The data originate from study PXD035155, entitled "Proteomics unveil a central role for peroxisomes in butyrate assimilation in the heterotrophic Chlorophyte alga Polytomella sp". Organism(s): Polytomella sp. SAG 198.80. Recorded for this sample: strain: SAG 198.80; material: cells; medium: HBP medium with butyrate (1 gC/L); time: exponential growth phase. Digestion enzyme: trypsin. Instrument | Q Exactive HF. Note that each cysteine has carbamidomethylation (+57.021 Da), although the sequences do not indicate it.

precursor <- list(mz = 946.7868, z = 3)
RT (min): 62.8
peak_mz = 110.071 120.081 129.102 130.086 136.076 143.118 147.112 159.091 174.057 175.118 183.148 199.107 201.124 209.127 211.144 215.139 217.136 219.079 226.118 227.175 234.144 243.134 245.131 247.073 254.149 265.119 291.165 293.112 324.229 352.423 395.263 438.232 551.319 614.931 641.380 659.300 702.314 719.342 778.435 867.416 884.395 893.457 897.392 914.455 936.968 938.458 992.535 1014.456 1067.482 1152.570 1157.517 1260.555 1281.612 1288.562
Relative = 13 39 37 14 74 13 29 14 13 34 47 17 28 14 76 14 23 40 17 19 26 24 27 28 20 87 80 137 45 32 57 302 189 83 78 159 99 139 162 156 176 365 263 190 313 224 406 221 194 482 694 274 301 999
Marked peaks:
immonium H	110.071
immonium F	120.081
y1-H2O	129.102
y1-NH3	130.086
immonium Y	136.076
y1	147.112
SL internal	201.124
LM-CO internal	217.136
IL internal	227.175
y2	234.144
LM internal	245.131
a2	265.119
y3	291.165
b2	293.112
y4	438.232
y5	551.319
y13 2+	719.342
y7	778.435
y8	893.457
y9	992.535
y10	1152.570
b10	1157.517
a11	1260.555
y11	1281.612
b11	1288.562
Peptide: YEVANQDHSLMLGVECVDNILFGSK
Certainty: high
Alternatives: none
PTMs: only the fixed ones | Chemical formula: C123H192N32O41S2 | Theoretical neutral mass: 2837.3364 Da | Mass error: +0.8 ppm | Intensity explained: 65% | Bonds covered: 14 of 24 | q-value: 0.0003 | Protein: Amine oxidase domain-containing protein (PPAR00522_LOCUS11308, A0A7S0UXR5) | Residues: 455-479 | Observed mass: 2837.339 Da | Order taken from the database: Y1-E2, V3-L10, G13-V14, N19-I20